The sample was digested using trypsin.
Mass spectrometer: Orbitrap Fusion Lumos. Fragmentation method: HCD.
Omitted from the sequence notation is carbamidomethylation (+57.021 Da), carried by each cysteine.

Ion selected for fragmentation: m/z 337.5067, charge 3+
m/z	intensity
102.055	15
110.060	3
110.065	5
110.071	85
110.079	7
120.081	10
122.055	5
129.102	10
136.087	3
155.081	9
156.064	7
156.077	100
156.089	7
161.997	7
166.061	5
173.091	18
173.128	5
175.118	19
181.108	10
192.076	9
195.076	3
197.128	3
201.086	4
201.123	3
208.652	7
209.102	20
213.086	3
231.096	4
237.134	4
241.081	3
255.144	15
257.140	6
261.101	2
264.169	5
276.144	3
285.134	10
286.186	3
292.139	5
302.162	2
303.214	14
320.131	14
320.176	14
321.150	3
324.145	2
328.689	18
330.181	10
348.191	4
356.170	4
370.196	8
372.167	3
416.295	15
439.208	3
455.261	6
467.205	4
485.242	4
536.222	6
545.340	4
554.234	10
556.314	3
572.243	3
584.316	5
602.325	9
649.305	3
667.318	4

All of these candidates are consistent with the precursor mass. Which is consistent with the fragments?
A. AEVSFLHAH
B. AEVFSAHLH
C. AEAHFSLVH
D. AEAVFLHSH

Final answer: C, AEAHFSLVH. b and y ions matched to peaks: 2 for A, 2 for B, 6 for C and 3 for D.

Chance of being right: 99%
Fragment assignments: y1 at 156.077 | y2 at 255.144 | y4 at 455.261 | y5 at 602.325 | y6(2+) at 370.196 | b2 at 201.086 | y2-18 at 237.134 | y5-18 at 584.316 | a2 at 173.091 | SL-28 internal at 173.128 | AH-28 internal at 181.108 | SL internal at 201.123 | AH internal at 209.102 | HF-28 internal at 257.140 | HF internal at 285.134 | FSL-18 internal at 330.181 | FSL internal at 348.191 | AHF internal at 356.170 | HFS internal at 372.167 | Imm-E at 102.055 | Imm-H at 110.071 | Imm-F at 120.081